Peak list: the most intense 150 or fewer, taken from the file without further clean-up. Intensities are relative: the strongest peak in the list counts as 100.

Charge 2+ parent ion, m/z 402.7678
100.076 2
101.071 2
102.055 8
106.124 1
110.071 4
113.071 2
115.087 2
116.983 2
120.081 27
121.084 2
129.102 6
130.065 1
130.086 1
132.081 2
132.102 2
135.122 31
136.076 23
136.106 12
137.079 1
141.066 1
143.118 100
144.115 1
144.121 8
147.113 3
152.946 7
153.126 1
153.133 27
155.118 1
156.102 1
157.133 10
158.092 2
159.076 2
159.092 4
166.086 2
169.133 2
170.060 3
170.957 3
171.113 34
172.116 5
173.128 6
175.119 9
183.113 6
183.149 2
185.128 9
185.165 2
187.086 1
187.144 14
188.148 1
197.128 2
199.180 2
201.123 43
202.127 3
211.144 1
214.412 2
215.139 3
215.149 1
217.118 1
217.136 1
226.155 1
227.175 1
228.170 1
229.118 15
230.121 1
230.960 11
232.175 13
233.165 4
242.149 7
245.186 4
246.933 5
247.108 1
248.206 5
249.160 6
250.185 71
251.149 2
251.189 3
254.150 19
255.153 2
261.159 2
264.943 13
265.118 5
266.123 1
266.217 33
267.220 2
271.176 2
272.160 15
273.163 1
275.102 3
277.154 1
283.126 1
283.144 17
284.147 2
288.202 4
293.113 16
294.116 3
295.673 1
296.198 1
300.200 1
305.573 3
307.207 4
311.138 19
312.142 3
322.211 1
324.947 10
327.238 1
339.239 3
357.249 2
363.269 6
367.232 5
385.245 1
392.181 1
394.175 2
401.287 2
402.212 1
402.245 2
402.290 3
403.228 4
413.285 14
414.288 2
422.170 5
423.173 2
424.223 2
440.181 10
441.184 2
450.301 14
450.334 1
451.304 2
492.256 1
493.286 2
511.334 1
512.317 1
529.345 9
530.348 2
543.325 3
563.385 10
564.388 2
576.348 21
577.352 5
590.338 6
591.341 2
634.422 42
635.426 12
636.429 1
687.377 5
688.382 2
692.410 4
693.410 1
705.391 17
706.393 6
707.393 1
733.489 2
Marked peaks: 153.133 [y1], 250.185 [y2], 363.269 [y3], 450.301 [y4], 563.385 [y5], 634.422 [y6], 733.489 [y7], 171.113 [b2], 242.149 [b3], 135.122 [y1-H2O], 136.106 [y1-NH3], 232.175 [y2-H2O], 143.118 [a2], 254.150 [int. AIS-H2O], 272.160 [int. AIS], 385.245 [int. AISL], 144.121 [a2 M+1], 172.116 [b2 M+1], 251.189 [y2 M+1], 255.153 [int. AIS-H2O M+1], 273.163 [int. AIS M+1], 451.304 [y4 M+1], 564.388 [y5 M+1], 635.426 [y6 M+1], 636.429 [y6 M+2]
Top hit: AVAISLPK[+6.0201] 99%
PTMs: a heavy SILAC label on K8; Molecular formula: C31[13C]6H67N9O10; Cleavages seen: 7 of 7; From protein: Serpin H1 (Serpinh1, P19324); Position in protein: 300-307; Protein's organism: Mus musculus

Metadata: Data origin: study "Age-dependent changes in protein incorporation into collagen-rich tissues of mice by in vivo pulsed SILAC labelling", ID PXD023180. Sample origin: Mus musculus. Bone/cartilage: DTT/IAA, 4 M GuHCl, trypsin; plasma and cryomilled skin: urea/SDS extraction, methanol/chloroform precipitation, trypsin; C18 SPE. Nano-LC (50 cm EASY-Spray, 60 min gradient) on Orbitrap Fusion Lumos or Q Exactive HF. Experimental condition: treatment: pulsed SILAC heavy lysine diet. Proteolysis was carried out with trypsin. The peptide ions were fragmented by HCD.